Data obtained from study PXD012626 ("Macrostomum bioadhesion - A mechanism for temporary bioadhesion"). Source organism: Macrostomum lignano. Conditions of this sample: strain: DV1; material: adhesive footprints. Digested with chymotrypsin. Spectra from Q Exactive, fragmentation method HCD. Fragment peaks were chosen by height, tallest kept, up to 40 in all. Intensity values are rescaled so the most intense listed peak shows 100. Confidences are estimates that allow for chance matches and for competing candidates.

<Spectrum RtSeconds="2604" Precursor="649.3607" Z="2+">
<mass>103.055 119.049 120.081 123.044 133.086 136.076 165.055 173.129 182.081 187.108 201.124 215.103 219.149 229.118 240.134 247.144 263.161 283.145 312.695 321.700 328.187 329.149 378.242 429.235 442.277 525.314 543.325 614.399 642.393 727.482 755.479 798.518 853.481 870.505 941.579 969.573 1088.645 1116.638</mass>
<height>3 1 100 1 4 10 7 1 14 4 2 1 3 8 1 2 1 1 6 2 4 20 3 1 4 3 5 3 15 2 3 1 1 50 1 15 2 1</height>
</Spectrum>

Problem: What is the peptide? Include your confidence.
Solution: RSVVTVIDVFY (0.99)

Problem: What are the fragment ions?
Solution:
imm(F): 120.081
imm(Y): 136.076
int(VT-CO): 173.129
y1: 182.081
int(SV): 187.108
int(VT): 201.124
int(DV): 215.103
int(VF-CO): 219.149
int(ID): 229.118
int(VF): 247.144
b5-H2O²⁺: 263.161
b6-H2O²⁺: 312.695
b6²⁺: 321.700
int(VID): 328.187
y2: 329.149
b7²⁺: 378.242
int(TVID): 429.235
b4: 442.277
b5-H2O: 525.314
b5: 543.325
a6: 614.399
b6: 642.393
a7: 727.482
b7: 755.479
b8-NH3: 853.481
b8: 870.505
a9: 941.579
b9: 969.573
a10: 1088.645
b10: 1116.638

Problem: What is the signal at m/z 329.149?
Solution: For m/z 329.149, the assignment is y2: the last 2 residues (FY), charge 1+.

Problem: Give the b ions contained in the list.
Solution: b4, b5, b6, b7, b8, b9 and b10.